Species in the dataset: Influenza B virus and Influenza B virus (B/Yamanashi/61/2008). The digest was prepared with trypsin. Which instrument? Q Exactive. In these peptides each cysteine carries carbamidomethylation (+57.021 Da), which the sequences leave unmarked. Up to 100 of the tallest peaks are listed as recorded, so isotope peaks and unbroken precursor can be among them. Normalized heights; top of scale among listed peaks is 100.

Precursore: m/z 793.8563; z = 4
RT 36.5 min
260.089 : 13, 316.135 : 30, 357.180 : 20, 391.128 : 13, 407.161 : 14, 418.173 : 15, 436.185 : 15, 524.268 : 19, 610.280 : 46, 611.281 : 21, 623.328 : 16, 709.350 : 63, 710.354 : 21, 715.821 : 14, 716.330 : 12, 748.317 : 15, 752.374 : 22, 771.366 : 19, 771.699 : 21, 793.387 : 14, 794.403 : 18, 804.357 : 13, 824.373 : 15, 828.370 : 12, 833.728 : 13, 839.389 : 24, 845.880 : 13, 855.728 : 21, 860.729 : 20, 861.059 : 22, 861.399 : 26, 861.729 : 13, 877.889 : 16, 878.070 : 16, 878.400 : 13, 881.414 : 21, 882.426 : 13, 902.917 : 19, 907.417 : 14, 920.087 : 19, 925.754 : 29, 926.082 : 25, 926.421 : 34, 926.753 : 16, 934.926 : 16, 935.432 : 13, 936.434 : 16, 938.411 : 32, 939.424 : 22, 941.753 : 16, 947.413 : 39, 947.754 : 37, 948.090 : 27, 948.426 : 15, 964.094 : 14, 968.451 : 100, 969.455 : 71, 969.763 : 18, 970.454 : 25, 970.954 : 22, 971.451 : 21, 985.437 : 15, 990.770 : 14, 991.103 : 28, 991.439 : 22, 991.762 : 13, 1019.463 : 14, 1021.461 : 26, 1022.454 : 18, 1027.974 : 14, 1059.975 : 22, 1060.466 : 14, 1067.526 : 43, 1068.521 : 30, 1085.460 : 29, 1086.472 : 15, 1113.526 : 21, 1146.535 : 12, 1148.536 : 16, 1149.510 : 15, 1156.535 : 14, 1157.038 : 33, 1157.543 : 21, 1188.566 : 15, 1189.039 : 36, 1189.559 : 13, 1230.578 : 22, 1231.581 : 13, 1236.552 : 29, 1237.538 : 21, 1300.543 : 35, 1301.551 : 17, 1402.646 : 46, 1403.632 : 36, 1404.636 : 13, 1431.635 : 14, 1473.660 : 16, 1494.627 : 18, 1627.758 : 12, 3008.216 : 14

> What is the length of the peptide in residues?
28 residues.

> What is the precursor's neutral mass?
3171.396 Da, from (m/z − 1.00728) × 4.

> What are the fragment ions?
internal GSD at 260.089, b3-H2O at 316.135, internal MGSD at 391.128, internal SDGF at 407.161, y4 at 610.280, y4 isotope at 611.281, y5 at 709.350, y5 isotope at 710.354, y13 2+ at 804.357, y6 at 824.373, y14-CH4SO 2+ at 845.880, y22 3+ at 860.729, y22 3+ isotope at 861.059, y22 3+ 2nd isotope at 861.399, y22 3+ 3rd isotope at 861.729, y14 2+ at 877.889, y7 at 938.411, y26 3+ at 990.770, y26 3+ isotope at 991.103, y26 3+ 2nd isotope at 991.439, y8-CH4SO at 1021.461, y17-CH4SO 2+ at 1027.974, y17 2+ at 1059.975, y8 at 1085.460, y8 isotope at 1086.472, y9-CH4SO at 1149.510, y10-CH4SO at 1236.552, y10 at 1300.543, y10 isotope at 1301.551, y12 at 1494.627

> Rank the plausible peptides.
TTMGSDGFSGLNHIM(ox)IGHSQM(ox)NDVCFQR (0.99)